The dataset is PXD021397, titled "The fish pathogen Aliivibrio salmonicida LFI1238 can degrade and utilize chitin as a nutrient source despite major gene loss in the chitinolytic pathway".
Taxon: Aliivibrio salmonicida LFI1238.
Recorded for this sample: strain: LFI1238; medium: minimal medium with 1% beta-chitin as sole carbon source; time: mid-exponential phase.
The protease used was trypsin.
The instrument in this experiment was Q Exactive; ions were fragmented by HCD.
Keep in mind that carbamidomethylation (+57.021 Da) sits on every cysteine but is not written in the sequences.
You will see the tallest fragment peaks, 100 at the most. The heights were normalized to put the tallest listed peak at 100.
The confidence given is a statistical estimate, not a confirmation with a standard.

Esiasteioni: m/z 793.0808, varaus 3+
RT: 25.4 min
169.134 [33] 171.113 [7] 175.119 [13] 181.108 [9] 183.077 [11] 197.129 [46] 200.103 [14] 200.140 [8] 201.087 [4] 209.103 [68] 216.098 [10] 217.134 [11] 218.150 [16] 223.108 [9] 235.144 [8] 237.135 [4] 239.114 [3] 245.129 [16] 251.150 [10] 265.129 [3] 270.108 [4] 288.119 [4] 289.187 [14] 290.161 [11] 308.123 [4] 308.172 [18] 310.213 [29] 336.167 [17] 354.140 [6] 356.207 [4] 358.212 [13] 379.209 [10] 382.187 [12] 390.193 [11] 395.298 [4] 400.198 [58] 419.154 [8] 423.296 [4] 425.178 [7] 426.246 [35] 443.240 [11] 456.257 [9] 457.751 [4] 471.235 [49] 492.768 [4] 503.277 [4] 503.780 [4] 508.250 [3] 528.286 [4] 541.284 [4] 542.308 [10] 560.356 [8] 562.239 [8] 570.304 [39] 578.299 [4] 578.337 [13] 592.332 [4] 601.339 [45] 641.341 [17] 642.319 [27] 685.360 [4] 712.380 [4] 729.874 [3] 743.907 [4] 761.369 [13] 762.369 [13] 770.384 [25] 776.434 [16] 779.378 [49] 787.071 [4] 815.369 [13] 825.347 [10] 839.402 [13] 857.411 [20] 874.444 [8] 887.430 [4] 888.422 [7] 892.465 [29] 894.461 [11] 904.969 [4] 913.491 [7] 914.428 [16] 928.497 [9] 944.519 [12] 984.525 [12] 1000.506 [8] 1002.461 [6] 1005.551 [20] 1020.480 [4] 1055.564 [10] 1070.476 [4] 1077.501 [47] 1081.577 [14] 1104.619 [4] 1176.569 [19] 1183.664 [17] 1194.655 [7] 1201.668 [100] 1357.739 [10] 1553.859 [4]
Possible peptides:
- YVHAVAESYGVPVILHTDHAAK (confidence 99%)
Modifications: none
Precursor mass error: -0.9 ppm
Cleavages seen: 17 of 21
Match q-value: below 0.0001
From protein: Fructose-bisphosphate aldolase (fbaA, B6EMW3)
Explained peaks: 169.13 internal VP-CO; 171.11 internal AV; 183.08 internal AE-H2O; 197.13 internal VP; 200.14 y(2)-H2O; 201.09 internal AE; 218.15 y(2); 235.14 a(2); 237.14 internal VH; 239.11 internal HT; 245.13 b(2)-H2O; 251.15 internal LH; 270.11 internal AES-H2O; 288.12 internal AES; 289.19 y(3); 308.12 internal SYG; 308.17 internal VHA; 310.21 internal PVI; 354.14 internal HTD; 379.21 internal HAVA; 382.19 b(3)-H2O; 390.19 y(7) 2+; 400.20 b(3); 423.30 internal PVIL; 426.25 y(4); 443.24 a(4); 471.24 b(4); 503.28 y(9) 2+; 503.78 y(9) 2+ 13C; 542.31 a(5); 560.36 internal PVILH; 570.30 b(5); 592.33 y(11)-H2O 2+; 601.34 y(11) 2+; 641.34 b(6); 642.32 y(6); 761.37 y(7)-H2O; 770.38 b(7); 779.38 y(7); 787.07 prec-H2O 3+; 839.40 b(8)-H2O; 857.41 b(8); 892.47 y(8); 1002.46 b(9)-H2O; 1005.55 y(9); 1020.48 b(9); 1077.50 b(10); 1104.62 y(10); 1176.57 b(11); 1183.66 y(11)-H2O; 1201.67 y(11)
Looks chimeric with: HASESNQAPFLIHQESNVIVR [z=3] - 175.12 y(1); 209.10 b(2); 425.18 b(4); 825.35 b(8); 944.52 y(8); 1081.58 y(9); 1194.66 y(10)